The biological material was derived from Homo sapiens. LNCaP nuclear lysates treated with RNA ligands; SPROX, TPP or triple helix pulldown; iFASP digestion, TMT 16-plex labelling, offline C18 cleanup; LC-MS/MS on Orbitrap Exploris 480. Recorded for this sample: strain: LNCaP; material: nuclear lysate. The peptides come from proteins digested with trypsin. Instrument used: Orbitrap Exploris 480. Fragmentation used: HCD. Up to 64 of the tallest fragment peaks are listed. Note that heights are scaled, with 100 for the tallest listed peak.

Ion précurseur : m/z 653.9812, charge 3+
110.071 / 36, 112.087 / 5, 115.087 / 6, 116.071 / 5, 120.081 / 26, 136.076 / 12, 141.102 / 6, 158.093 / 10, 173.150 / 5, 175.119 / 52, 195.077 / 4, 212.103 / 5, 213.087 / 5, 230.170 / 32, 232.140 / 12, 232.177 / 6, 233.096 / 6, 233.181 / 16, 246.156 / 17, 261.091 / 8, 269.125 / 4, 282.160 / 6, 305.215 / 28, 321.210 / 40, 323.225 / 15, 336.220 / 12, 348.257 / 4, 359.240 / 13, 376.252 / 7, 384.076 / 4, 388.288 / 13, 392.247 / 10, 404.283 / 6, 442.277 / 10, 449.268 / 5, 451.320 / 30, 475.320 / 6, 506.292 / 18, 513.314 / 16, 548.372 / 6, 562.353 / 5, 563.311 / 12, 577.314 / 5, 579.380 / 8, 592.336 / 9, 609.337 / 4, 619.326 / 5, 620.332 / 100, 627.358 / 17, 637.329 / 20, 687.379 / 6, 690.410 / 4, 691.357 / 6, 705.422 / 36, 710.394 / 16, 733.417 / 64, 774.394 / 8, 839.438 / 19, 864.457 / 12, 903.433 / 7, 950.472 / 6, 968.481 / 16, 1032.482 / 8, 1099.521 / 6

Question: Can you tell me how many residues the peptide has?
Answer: A total of 16 residues.

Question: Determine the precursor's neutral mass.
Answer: Evaluating 3 × (m/z − 1.00728) gives 1958.922 Da.

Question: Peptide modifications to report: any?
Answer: Yes: a TMTpro tag on the N-terminus, oxidation on M10 and oxidation on M13.

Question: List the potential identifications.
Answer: (tmtpro)-SGGGGLMEEM(ox)NAM(ox)LAR
Certainty: 0.98

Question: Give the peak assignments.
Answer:
- y(1), 175.119
- y(2), 246.156
- y(3), 359.240
- y(5), 577.314
- y(6), 691.357
- b(1), 392.247
- b(2), 449.268
- b(3), 506.292
- b(4), 563.311
- b(5), 620.332
- b(6), 733.417
- b(7), 864.457
- y(1)-NH3, 158.093
- y(4)-CH4SO, 442.277
- y(5)-CH4SO, 513.314
- y(6)-CH4SO, 627.358
- y(7)-CH4SO, 774.394
- y(8)-CH4SO, 903.433
- y(9)-CH4SO, 1032.482
- a(5), 592.336
- a(6), 705.422
- R-NH3 immonium, 112.087
- intact tag, 305.215

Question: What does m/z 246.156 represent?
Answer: At m/z 246.156 the ion is y(2), which denotes the last 2 residues (AR), charge 1+.